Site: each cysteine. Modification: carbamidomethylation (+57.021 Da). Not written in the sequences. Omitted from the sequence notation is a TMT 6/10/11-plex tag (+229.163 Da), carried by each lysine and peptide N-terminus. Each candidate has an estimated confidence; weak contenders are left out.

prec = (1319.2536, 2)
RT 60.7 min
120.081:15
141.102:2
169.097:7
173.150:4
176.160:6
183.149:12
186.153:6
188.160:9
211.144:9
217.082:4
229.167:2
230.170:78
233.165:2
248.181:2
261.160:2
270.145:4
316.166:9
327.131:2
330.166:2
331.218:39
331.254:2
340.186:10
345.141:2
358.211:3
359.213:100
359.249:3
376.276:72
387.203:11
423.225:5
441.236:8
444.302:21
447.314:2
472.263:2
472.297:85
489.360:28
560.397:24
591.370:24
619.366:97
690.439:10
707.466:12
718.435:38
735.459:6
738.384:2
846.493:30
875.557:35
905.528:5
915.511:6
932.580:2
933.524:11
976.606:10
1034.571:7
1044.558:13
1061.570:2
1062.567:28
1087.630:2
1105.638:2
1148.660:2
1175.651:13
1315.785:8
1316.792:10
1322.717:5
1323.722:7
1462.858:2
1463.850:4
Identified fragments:
y1	376.276
y2	489.360
y3	560.397
y4	707.466
y6	875.557
y7	976.606
y8	1105.638
y10	1315.785
y11	1462.858
b1	359.213
b2	472.297
b3	619.366
b4	718.435
b5	846.493
b6	933.524
b7	1062.567
b8	1175.651
b9	1322.717
y1-NH3	359.249
y4-NH3	690.439
y8-H2O	1087.630
b6-H2O	915.511
b7-H2O	1044.558
a1	331.218
a2	444.302
a3	591.370
a6	905.528
a7	1034.571
PA-CO internal	141.102
PA internal	169.097
PL-CO internal	183.149
PL internal	211.144
SE internal	217.082
LF-CO internal	233.165
LF internal	261.160
TPA internal	270.145
PAF internal	316.166
QSE-H2O internal	327.131
SEI internal	330.166
PLE internal	340.186
QSE internal	345.141
IFP internal	358.211
PAFA internal	387.203
PLET internal	441.236
immonium F	120.081
tag ion	230.170
y10 M+1	1316.792
b9 M+1	1323.722
Candidates:
#1 ELFVQSEIFPLETPAFAIK, near certain
Formula: C121[13C]8H199N23[15N]2O33; Error: +2.1 ppm; Cleavages seen: 16 of 18; Protein match: GMP synthase [glutamine-hydrolyzing] (Gmps, Q3THK7); Position in protein: 47-65; Organism: Mus musculus; Order taken from the database: P10-L11, P14-A15

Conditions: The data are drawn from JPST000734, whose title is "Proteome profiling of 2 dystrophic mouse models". Derived from Mus musculus. Sample conditions: strain: C57BL/6 background; material: tibialis anterior muscle; health: mixed: healthy and Duchenne muscular dystrophy models; time: 80 weeks of age; multiplexed genotypes: wild type, mdx, mdx52 (3 mice each); fraction: IEF fraction 34. Proteins were cut into peptides with trypsin. Spectra from Q Exactive, fragmentation method HCD.